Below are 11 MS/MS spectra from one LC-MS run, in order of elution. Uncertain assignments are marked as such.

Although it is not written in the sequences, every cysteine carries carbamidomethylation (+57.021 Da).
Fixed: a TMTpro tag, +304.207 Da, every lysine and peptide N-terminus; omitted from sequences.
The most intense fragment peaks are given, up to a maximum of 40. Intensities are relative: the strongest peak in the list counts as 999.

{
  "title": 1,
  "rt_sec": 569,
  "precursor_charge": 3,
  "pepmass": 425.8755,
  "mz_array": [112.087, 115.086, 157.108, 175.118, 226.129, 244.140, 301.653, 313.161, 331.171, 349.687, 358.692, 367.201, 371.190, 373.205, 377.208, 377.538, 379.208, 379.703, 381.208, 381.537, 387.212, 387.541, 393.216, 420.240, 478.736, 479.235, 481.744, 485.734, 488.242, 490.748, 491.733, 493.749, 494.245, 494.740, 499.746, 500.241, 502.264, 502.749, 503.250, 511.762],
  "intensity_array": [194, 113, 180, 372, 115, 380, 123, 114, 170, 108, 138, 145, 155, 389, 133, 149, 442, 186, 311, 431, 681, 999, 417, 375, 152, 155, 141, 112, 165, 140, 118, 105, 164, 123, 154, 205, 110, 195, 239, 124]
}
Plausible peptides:
#1 DRS[Phospho]SRDR (45%)
#2 DRDRS[Phospho]SR (20%)
#3 DRDRSS[Phospho]R (15%)
#4 another sequence or form (20%)
Observed mass: 1274.605 Da
Matched peaks, assuming the first: 112.087 -> imm. R-NH3 | 157.108 -> y1-H2O | 175.118 -> y1 | 301.653 -> y5-H3PO4^2+ | 379.703 -> y6-H3PO4^2+ | 393.216 -> precursor-H3PO4^3+ | 420.240 -> b1 | 493.749 -> b5^2+ | 502.264 -> b6-H3PO4^2+

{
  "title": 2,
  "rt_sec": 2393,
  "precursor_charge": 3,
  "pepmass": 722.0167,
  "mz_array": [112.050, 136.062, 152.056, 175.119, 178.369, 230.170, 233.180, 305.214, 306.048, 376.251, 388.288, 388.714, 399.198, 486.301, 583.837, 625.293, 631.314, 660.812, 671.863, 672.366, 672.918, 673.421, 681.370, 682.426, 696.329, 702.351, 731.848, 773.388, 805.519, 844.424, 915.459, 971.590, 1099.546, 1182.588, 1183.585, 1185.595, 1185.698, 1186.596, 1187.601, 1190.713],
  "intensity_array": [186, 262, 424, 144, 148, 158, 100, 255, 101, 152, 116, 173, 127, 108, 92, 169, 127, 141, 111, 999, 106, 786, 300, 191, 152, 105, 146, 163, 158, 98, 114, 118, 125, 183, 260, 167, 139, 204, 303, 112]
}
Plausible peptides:
#1 RAEDECPSAAAASGAPGSR (90%)
Precursor mass error: -0.8 ppm
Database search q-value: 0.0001
Species: Mus musculus
Observed mass: 2163.028 Da
Order taken from the database: R1-D4, E5-C6, P7-S8, S13-S18
Matched peaks: 175.119 -> y1 | 305.214 -> cleaved tag | 388.714 -> b4^2+ | 399.198 -> y4-NH3 | 625.293 -> b8^2+ | 631.314 -> y7 | 660.812 -> b9^2+ | 696.329 -> b10^2+ | 702.351 -> y8 | 731.848 -> b11^2+ | 773.388 -> y9 | 844.424 -> y10 | 915.459 -> y11 | 1099.546 -> y13

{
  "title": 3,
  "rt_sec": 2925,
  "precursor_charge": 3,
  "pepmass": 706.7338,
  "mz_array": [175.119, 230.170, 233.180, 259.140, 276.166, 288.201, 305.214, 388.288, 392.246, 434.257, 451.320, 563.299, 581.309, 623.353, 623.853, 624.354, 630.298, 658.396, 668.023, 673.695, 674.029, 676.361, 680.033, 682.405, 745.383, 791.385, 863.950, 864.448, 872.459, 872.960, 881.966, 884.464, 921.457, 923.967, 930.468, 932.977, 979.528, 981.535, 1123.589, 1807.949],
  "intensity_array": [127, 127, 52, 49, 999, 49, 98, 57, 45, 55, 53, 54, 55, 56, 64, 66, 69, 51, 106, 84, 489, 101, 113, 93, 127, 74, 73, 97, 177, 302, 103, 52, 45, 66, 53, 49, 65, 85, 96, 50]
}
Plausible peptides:
#1 EEKPAASDSSGK (90%)
Precursor mass error: +0.5 ppm
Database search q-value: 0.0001
Species: Mus musculus
Observed mass: 2117.180 Da
Order taken from the database: P4-A6, S7-D8, S9-G11
Matched peaks: 305.214 -> cleaved tag | 434.257 -> b1 | 451.320 -> y1 | 563.299 -> b2 | 682.405 -> y4 | 884.464 -> y6 | 1123.589 -> y9

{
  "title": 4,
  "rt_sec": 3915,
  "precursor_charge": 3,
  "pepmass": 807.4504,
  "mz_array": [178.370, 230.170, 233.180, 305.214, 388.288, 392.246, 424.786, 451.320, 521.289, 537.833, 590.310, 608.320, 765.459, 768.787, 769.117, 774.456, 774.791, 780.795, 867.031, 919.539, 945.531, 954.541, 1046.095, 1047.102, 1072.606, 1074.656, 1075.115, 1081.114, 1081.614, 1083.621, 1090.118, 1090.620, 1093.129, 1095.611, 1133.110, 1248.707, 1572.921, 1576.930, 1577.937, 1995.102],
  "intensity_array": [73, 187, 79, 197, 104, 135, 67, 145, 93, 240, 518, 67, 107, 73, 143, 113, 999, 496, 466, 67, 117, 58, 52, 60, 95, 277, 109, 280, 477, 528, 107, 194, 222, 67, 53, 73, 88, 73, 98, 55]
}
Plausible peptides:
#1 SES[Phospho]PKEPEQLRK (99%)
Precursor mass error: -0.0 ppm
Species: Mus musculus
Observed mass: 2419.329 Da
Order taken from the database: P4-E6, P7-E8, Q9-R11
Matched peaks: 305.214 -> cleaved tag | 392.246 -> b1 | 424.786 -> y4^2+ | 451.320 -> y1 | 521.289 -> b2 | 537.833 -> y6^2+ | 590.310 -> b3-H3PO4 | 774.791 -> precursor-H3PO4^3+ | 867.031 -> y9^2+ | 1074.656 -> y6 | 1248.707 -> b6-H3PO4

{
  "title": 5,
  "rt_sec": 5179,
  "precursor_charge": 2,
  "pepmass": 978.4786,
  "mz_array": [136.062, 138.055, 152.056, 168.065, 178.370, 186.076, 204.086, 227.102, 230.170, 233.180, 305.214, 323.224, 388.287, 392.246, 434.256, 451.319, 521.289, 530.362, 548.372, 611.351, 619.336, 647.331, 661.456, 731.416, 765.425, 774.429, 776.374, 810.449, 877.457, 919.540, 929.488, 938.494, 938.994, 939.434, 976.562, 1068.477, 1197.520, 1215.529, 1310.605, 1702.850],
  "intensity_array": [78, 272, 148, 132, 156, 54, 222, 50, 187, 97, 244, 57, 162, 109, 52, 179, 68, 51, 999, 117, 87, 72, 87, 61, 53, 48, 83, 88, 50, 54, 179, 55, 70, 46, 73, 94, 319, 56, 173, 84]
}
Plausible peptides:
#1 SEGS[Phospho]EYEEIPK (99%)
Precursor mass error: +0.2 ppm
Observed mass: 1954.943 Da
Order taken from the database: G3-Y6
Matched peaks: 305.214 -> cleaved tag | 392.246 -> b1 | 451.319 -> y1 | 521.289 -> b2 | 530.362 -> y2-H2O | 548.372 -> y2 | 647.331 -> b4-H3PO4 | 661.456 -> y3 | 776.374 -> b5-H3PO4 | 919.540 -> y5 | 929.488 -> precursor-H3PO4^2+ | 939.434 -> b6-H3PO4 | 1068.477 -> b7-H3PO4 | 1197.520 -> b8-H3PO4 | 1310.605 -> b9-H3PO4

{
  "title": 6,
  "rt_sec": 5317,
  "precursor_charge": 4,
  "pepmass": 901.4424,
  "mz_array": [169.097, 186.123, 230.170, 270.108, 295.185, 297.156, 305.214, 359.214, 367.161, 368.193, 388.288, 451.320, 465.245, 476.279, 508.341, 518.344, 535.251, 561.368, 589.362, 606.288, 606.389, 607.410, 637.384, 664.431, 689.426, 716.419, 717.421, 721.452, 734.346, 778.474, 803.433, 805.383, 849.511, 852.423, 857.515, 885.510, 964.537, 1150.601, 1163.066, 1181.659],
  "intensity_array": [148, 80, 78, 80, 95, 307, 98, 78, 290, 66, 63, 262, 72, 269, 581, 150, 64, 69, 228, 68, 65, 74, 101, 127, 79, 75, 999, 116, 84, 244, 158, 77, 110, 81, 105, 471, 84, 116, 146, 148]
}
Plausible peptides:
#1 GNLQPAPAQPPGDPAAQAS[Phospho]VSNGEDAGGGVGK (50%)
#2 GNLQPAPAQPPGDPAAQASVS[Phospho]NGEDAGGGVGK (40%)
These differ only in where the modification sits.
Species: Mus musculus
Observed mass: 3601.740 Da
Matched peaks, assuming the first: 169.097 -> int(PA) | 270.108 -> int(PGD) | 297.156 -> int(QPA) | 305.214 -> cleaved tag | 367.161 -> int(PPGD) | 368.193 -> int(APAQ) | 451.320 -> y1 | 465.245 -> int(PAPAQ) | 476.279 -> b2 | 508.341 -> y2 | 535.251 -> int(PPGDPA) | 561.368 -> a3 | 589.362 -> b3 | 607.410 -> y3 | 664.431 -> y4 | 689.426 -> a4 | 717.421 -> b4 | 721.452 -> y5 | 778.474 -> y6 | 849.511 -> y7 | 857.515 -> a6 | 885.510 -> b6 | 964.537 -> y8 | 1150.601 -> y10 | 1181.659 -> b9

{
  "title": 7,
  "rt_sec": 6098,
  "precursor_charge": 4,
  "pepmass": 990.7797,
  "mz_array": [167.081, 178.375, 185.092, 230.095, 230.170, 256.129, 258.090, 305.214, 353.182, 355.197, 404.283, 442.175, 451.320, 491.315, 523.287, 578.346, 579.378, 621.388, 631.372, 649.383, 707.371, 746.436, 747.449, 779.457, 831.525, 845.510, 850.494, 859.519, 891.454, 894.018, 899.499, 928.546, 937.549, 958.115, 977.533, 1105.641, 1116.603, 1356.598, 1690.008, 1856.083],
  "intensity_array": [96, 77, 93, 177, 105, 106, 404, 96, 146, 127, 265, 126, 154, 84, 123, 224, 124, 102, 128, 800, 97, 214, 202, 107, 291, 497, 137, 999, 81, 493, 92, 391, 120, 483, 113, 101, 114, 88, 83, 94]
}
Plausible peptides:
#1 VSSAPIPCPSPSPAPSAVPS[Phospho]PPKNVAAEQK (90%)
Precursor mass error: -3.8 ppm
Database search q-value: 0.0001
Species: Mus musculus
Observed mass: 3959.090 Da
Order taken from the database: P7-C8, P9-V18, P19-S20, P21-V25, A27-E28
Matched peaks: 167.081 -> int(PS-H2O) | 185.092 -> int(PS) | 230.095 -> int(PC-CO) | 256.129 -> int(SAP) | 258.090 -> int(PC) | 305.214 -> cleaved tag | 353.182 -> int(PSPA) | 355.197 -> int(PSAV) | 404.283 -> b1 | 442.175 -> int(PCPS) | 451.320 -> y1 | 491.315 -> b2 | 523.287 -> int(PAPSAV) | 578.346 -> b3 | 579.378 -> y2 | 621.388 -> a4 | 631.372 -> b4-H2O | 649.383 -> b4 | 746.436 -> b5 | 779.457 -> y4 | 831.525 -> a6 | 845.510 -> y10^2+ | 850.494 -> y5 | 859.519 -> b6 | 928.546 -> y12-H3PO4^2+ | 977.533 -> y12^2+ | 1105.641 -> y16-H3PO4^2+ | 1116.603 -> b8 | 1690.008 -> y10 | 1856.083 -> y12-H3PO4

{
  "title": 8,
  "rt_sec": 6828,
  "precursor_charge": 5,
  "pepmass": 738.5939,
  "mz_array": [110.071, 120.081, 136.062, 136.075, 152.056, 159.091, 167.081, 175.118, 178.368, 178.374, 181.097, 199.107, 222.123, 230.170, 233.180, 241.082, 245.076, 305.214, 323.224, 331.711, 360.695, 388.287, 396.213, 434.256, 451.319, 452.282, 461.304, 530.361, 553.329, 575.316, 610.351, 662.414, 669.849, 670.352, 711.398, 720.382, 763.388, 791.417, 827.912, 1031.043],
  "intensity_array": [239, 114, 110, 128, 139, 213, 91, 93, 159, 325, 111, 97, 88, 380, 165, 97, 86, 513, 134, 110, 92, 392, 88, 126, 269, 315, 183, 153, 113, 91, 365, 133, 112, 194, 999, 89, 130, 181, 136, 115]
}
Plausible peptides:
#1 ESAQAVAVALS[Phospho]PKESSEDTEVPLPNK (40%)
#2 ESAQAVAVALSPKES[Phospho]SEDTEVPLPNK (10%)
#3 ESAQAVAVALSPKESS[Phospho]EDTEVPLPNK (10%)
#4 another sequence or form (40%)
These differ only in where the modification sits.
Observed mass: 3687.933 Da
Matched peaks, assuming the first: 305.214 -> cleaved tag | 331.711 -> y3^2+ | 434.256 -> b1 | 451.319 -> y1 | 662.414 -> y3 | 720.382 -> b4 | 791.417 -> b5

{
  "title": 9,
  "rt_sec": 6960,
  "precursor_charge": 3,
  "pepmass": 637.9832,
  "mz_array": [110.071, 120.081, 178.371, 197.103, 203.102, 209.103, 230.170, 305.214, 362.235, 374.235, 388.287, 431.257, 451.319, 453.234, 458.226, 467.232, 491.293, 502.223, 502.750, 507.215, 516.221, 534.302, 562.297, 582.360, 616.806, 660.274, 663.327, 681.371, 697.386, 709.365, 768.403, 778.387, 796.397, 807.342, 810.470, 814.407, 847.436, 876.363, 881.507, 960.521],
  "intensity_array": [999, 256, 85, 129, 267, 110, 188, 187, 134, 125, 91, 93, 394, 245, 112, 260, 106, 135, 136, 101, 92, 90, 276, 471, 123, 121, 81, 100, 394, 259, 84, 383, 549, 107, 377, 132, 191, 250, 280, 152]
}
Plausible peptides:
#1 S[Phospho]GMFSHALDMK (99%)
Precursor mass error: -0.2 ppm
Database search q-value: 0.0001
Species: Mus musculus
Observed mass: 1910.928 Da
Order taken from the database: S1-M3, S5-H6
Matched peaks: 110.071 -> imm. H | 120.081 -> imm. F | 209.103 -> int(HA) | 305.214 -> cleaved tag | 431.257 -> b2-H3PO4 | 451.319 -> y1 | 467.232 -> b6-H3PO4^2+ | 502.750 -> b7-H3PO4^2+ | 507.215 -> b6-H2O^2+ | 516.221 -> b6^2+ | 562.297 -> b3-H3PO4 | 582.360 -> y2 | 616.806 -> b9-H3PO4^2+ | 660.274 -> b3 | 697.386 -> y3 | 709.365 -> b4-H3PO4 | 796.397 -> b5-H3PO4 | 807.342 -> b4 | 810.470 -> y4 | 876.363 -> b5-H2O | 881.507 -> y5

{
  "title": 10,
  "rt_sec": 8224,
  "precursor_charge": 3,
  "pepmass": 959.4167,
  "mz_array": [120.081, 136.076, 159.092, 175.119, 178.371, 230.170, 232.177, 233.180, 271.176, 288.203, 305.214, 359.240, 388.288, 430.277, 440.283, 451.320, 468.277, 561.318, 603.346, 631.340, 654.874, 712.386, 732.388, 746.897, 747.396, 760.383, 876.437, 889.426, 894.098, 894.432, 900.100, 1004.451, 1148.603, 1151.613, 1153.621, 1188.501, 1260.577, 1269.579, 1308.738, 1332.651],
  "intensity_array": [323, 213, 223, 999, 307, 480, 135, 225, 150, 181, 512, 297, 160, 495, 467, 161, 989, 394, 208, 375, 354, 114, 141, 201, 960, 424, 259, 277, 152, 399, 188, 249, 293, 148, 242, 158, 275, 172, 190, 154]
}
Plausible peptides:
#1 YYEEDS[Phospho]DS[Phospho]DKEWMAALR (99%)
Precursor mass error: -0.9 ppm
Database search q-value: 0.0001
Species: Mus musculus
Observed mass: 2875.228 Da
Order taken from the database: S6-S8
Matched peaks: 136.076 -> imm. Y | 159.092 -> imm. W | 175.119 -> y1 | 271.176 -> y2-NH3 | 288.203 -> y2 | 305.214 -> cleaved tag | 359.240 -> y3 | 430.277 -> y4 | 440.283 -> a1 | 468.277 -> b1 | 561.318 -> y5 | 603.346 -> a2 | 631.340 -> b2 | 654.874 -> y8^2+ | 712.386 -> y9^2+ | 732.388 -> a3 | 746.897 -> y10-H3PO4^2+ | 747.396 -> y6 | 760.383 -> b3 | 876.437 -> y7 | 889.426 -> b4 | 1004.451 -> b5 | 1188.501 -> b7-H3PO4 | 1308.738 -> y8

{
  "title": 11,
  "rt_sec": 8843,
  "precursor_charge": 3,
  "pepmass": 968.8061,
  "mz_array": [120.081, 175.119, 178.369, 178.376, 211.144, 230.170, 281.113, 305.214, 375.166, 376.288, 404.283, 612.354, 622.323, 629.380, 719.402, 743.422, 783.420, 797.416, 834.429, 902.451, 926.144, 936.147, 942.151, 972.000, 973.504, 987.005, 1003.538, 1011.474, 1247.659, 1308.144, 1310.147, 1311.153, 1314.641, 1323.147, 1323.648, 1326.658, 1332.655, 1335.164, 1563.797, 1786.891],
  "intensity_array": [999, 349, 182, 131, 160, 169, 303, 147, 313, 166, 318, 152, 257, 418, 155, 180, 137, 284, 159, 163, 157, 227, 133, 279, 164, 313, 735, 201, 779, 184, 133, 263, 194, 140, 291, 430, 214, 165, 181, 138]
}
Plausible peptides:
#1 VWEDRPSS[Phospho]AGSTPFPYNPLIMR (65%)
#2 VWEDRPS[Phospho]SAGSTPFPYNPLIMR (20%)
#3 another sequence or form (15%)
These differ only in where the modification sits.
Species: Mus musculus
Observed mass: 2903.396 Da
Matched peaks, assuming the first: 120.081 -> imm. F | 175.119 -> y1 | 211.144 -> int(PL) | 305.214 -> cleaved tag | 375.166 -> int(PYN) | 376.288 -> a1 | 404.283 -> b1 | 612.354 -> y5-NH3 | 622.323 -> b8-H3PO4^2+ | 629.380 -> y5 | 719.402 -> b3 | 743.422 -> y6 | 834.429 -> b4 | 902.451 -> b14-H3PO4^2+ | 936.147 -> precursor-H3PO4^3+ | 973.504 -> b5-NH3 | 987.005 -> y18-H3PO4^2+ | 1003.538 -> y8 | 1247.659 -> y10 | 1563.797 -> y14

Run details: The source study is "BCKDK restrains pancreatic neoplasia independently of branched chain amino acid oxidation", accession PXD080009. Species sampled: Mus musculus. Pancreas ground under liquid nitrogen, lysed with SDC, S-trap tryptic digestion, TMTpro 16-plex labelling, Fe-NTA phosphopeptide enrichment, nanoLC Orbitrap Fusion Lumos with FAIMS, DDA hrMS2. Conditions of this sample: material: pancreas tissue; extract: phosphopeptide enrichment (Fe-NTA). Enzymatic digestion was performed using trypsin. Instrument = Orbitrap Fusion Lumos; fragmentation = HCD.